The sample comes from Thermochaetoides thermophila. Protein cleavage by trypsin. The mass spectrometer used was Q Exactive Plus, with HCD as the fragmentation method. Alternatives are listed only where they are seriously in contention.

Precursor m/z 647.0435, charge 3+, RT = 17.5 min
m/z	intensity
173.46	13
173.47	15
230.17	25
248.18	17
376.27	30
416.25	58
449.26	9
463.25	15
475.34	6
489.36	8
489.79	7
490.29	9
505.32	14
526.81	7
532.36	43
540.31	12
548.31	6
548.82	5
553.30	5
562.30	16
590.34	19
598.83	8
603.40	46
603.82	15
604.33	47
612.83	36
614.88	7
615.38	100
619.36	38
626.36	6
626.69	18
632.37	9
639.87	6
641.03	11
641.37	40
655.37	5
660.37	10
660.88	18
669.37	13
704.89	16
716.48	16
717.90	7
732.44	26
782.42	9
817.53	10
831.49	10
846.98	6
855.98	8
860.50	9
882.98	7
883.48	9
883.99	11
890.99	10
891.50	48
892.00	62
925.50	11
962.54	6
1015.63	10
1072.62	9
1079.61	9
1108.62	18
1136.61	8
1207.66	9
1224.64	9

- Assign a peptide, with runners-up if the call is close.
  [TMT6plex]-K[TMT6plex]EDFTQLNEK[TMT6plex], probability 90%

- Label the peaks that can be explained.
  376.27 is y1, 505.32 is y2, 619.36 is y3, 732.44 is y4, 860.50 is y5, 1108.62 is y7, 831.49 is b3, 416.25 is b3^2+, 489.79 is b4^2+, 1079.61 is b5, 540.31 is b5^2+, 604.33 is b6^2+, 660.88 is b7^2+, 717.90 is b8^2+, 782.42 is b9^2+, 641.03 is parent-H2O^3+, 641.37 is parent-NH3^3+, 230.17 is tag ion, 490.29 is b4^2+ iso1

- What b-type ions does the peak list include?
  b3, b4, b5, b6, b7, b8 and b9.

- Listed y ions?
  y1, y2, y3, y4, y5 and y7.

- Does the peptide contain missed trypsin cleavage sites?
  The count is 1, after K1.

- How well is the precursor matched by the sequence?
  Since the calculated m/z is 647.0416, the error works out to +2.9 ppm.